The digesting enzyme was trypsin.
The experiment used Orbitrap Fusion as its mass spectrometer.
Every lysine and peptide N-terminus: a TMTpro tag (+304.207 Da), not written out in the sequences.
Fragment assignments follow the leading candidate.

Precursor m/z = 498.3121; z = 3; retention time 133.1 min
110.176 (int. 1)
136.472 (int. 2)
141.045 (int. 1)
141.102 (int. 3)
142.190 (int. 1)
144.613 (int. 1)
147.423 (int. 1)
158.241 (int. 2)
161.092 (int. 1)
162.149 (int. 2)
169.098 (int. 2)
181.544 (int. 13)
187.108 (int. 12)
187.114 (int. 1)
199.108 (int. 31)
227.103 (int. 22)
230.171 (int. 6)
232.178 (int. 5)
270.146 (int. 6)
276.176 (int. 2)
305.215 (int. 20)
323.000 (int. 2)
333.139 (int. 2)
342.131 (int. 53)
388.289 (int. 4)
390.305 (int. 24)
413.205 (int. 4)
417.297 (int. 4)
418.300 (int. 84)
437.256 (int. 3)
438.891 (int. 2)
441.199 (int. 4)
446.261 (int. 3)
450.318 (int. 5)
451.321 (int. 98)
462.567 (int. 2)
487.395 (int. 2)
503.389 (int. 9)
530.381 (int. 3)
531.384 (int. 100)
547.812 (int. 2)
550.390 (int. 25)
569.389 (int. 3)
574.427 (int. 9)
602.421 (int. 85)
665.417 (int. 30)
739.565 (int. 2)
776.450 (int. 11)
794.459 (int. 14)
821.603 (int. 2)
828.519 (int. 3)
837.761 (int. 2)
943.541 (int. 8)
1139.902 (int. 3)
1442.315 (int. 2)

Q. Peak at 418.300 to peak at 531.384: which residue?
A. The spacing of 113.084 matches leucine or isoleucine (L/I), whose residue mass is 113.084.

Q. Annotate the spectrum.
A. b(2) (531.38), y(1) (451.32), b(3) (602.42), b(1) (418.30), PED internal (342.13), PE-CO internal (199.11), y(3) (665.42), y(2) (550.39), a(1) (390.31), PE internal (227.10), whole tag (305.22), y(4) (794.46), y(4)-H2O (776.45), a(3) (574.43), a(2) (503.39), b(6) (943.54), PEDV internal (441.20), y(5)++ (446.26), b(5) (828.52), AP-CO internal (141.10), y(5)-H2O++ (437.26), AP internal (169.10)

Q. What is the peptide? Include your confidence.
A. LLAPEDVK (confidence 99%)